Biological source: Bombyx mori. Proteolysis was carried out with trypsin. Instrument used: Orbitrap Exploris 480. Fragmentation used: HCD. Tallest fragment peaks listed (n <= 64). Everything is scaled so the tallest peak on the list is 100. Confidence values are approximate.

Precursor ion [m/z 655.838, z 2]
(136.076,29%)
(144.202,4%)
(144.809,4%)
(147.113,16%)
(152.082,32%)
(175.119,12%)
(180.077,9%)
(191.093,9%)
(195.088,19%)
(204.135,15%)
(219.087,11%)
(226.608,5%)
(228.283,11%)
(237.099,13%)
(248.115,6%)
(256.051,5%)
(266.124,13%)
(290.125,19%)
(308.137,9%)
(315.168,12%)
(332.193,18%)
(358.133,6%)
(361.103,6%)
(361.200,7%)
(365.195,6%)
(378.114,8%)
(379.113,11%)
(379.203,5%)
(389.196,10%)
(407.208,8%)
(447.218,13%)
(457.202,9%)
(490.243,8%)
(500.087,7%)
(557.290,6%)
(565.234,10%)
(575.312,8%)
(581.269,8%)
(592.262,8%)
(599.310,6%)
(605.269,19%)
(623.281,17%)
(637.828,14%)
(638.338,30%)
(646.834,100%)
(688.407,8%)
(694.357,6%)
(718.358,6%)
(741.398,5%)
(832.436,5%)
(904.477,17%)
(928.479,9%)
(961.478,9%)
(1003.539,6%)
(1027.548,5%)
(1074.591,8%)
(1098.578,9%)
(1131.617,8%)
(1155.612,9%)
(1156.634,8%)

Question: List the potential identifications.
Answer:
#1 (+42.01)-HGAVTDIKDQGK: 85%

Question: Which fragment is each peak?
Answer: 147.113: y1; 152.082: a1; 180.077: b1; 204.135: y2; 219.087: b2-H2O; 237.099: b2; 290.125: b3-H2O; 308.137: b3; 315.168: y3-NH3; 332.193: y3; 389.196: b4-H2O; 407.208: b4; 447.218: y4; 490.243: b9(2+); 557.290: y11-H2O(2+); 575.312: y5; 605.269: b6-H2O; 623.281: b6; 646.834: parent-H2O(2+); 688.407: y6; 718.358: b7-H2O; 904.477: y8; 961.478: b9-H2O; 1003.539: y9; 1074.591: y10; 1131.617: y11

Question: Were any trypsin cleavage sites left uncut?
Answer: The enzyme failed to cut after K8, giving a count of 1.

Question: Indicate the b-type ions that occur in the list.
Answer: b1, b2, b3, b4, b6 and b9.

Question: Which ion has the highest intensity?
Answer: m/z 646.834, ion parent-H2O(2+), the whole peptide after loss of water.